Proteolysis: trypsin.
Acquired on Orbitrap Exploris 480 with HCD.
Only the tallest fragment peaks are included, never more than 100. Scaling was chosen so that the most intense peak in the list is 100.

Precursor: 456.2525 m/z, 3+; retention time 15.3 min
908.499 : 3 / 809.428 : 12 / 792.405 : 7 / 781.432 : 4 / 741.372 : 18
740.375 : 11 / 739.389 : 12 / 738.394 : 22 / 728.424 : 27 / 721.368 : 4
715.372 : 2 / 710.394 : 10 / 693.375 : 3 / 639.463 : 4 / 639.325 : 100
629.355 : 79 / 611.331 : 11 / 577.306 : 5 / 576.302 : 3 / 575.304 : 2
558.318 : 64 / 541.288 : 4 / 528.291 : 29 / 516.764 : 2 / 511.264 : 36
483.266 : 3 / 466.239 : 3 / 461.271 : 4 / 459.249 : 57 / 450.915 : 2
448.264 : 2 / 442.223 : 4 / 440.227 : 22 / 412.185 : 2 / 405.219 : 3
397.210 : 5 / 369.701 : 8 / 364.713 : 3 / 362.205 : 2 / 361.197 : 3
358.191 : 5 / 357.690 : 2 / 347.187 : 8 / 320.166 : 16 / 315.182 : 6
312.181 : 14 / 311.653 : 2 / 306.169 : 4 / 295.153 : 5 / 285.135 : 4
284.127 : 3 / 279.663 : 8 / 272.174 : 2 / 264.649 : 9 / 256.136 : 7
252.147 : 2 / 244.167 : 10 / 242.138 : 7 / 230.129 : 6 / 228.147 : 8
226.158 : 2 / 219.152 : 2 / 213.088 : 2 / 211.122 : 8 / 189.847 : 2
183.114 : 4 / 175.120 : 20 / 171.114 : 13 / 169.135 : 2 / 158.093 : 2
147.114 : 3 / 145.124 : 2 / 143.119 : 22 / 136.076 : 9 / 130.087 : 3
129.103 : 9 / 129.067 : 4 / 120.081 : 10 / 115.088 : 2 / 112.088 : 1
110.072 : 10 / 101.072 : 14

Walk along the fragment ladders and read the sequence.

The precursor is at m/z 456.2525, its charge is 3+, and its neutral mass is 1365.736 Da.

y ions: C-terminus first, starting mass water plus a proton (19.018):
y1 175.120: +156.102 = R
y2 312.181: +137.061 = H
y3 459.249: +147.068 = F
y4 558.318: +99.069 = V
y5 629.355: +71.037 = A
y6 728.424: +99.069 = V
Taking the last y ion from MH+ leaves 638.32 = a stretch that the mass alone does not identify

Here is the b series, read from the N-terminus and starting from a proton (1.007):
b2 228.147: +227.140 = a gap that may be A + R, or L/I + N, or Q + V (this step gives no order)
b4 440.227: +212.080 = a gap that may be D + P (this step gives no order)
b5 511.264: +71.037 = A
b6 639.325: +128.061 = Q
b7 738.394: +99.069 = V
b8 809.428: +71.034 = A
b9 908.499: +99.071 = V
Interval from the last b ion to the full peptide (MH+ less H2O): 440.23 = a stretch that the mass alone does not identify

Putting the steps together: {227.140}{212.080}AQVAVFHR. This is not a full sequence.

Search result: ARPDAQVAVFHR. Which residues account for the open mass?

- AR: calculated 227.138, observed 227.140
- PD: calculated 212.080, observed 212.080
Whole peptide: calculated 1365.727 Da, measured 1365.736.

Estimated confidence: very high, 99%
Explained peaks: {"175.120": "y1", "312.181": "y2", "459.249": "y3", "230.129": "y3²⁺", "558.318": "y4", "279.663": "y4²⁺", "629.355": "y5", "315.182": "y5²⁺", "728.424": "y6", "364.713": "y6²⁺", "228.147": "b2", "440.227": "b4", "511.264": "b5", "256.136": "b5²⁺", "639.325": "b6", "320.166": "b6²⁺", "738.394": "b7", "369.701": "b7²⁺", "809.428": "b8", "405.219": "b8²⁺", "908.499": "b9", "528.291": "b10²⁺", "158.093": "y1-NH3", "295.153": "y2-NH3", "442.223": "y3-NH3", "541.288": "y4-NH3", "211.122": "b2-NH3", "311.653": "b6-NH3²⁺", "721.368": "b7-NH3", "792.405": "b8-NH3", "483.266": "a5", "611.331": "a6", "710.394": "a7", "781.432": "a8", "143.119": "internal-VA-CO", "171.114": "internal-VA", "213.088": "internal-PD", "284.127": "internal-PDA", "285.135": "internal-FH", "412.185": "internal-PDAQ", "101.072": "imm(Q)", "110.072": "imm(H)", "112.088": "imm(R-NH3)", "120.081": "imm(F)"}